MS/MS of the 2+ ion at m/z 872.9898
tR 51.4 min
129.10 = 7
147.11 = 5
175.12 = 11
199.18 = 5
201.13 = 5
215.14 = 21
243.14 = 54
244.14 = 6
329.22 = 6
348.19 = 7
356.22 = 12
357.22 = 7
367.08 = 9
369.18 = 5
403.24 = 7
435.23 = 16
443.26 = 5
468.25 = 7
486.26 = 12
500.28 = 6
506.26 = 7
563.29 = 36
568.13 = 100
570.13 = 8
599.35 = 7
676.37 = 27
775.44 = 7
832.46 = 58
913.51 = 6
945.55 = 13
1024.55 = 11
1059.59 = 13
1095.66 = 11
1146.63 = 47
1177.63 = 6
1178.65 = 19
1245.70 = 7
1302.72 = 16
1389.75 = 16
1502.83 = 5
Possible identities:
* IELSGVSNIGVIGASGSGK	confident, 99%
Calculated monoisotopic mass: 1743.9367 Da; Explained intensity: 65%; Bond coverage: 15 of 18; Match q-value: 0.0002; Residues whose order the peaks leave open: I1-E2, G16-G18
Peak labels:
129.10 = 7 y1-H2O
147.11 = 5 y1
175.12 = 11 unknown
199.18 = 5 unknown
201.13 = 5 int LS
215.14 = 21 a2
243.14 = 54 b2
244.14 = 6 unknown
329.22 = 6 unknown
348.19 = 7 y4
356.22 = 12 b3
357.22 = 7 int LSGV
367.08 = 9 unknown
369.18 = 5 unknown
403.24 = 7 unknown
435.23 = 16 y5
443.26 = 5 b4
468.25 = 7 unknown
486.26 = 12 unknown
500.28 = 6 b5
506.26 = 7 y6
563.29 = 36 y7
568.13 = 100 unknown
570.13 = 8 unknown
599.35 = 7 b6
676.37 = 27 y8
775.44 = 7 y9
832.46 = 58 y10
913.51 = 6 b9
945.55 = 13 y11
1024.55 = 11 unknown
1059.59 = 13 y12
1095.66 = 11 unknown
1146.63 = 47 y13
1177.63 = 6 unknown
1178.65 = 19 unknown
1245.70 = 7 y14
1302.72 = 16 y15
1389.75 = 16 y16
1502.83 = 5 y17

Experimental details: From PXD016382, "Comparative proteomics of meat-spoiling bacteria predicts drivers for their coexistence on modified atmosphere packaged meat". Experimental condition: material: bacterial cells; medium: meat simulation medium; time: exponential growth phase. The proteins had been digested by trypsin. Fragmentation: HCD; instrument: Q Exactive HF-X.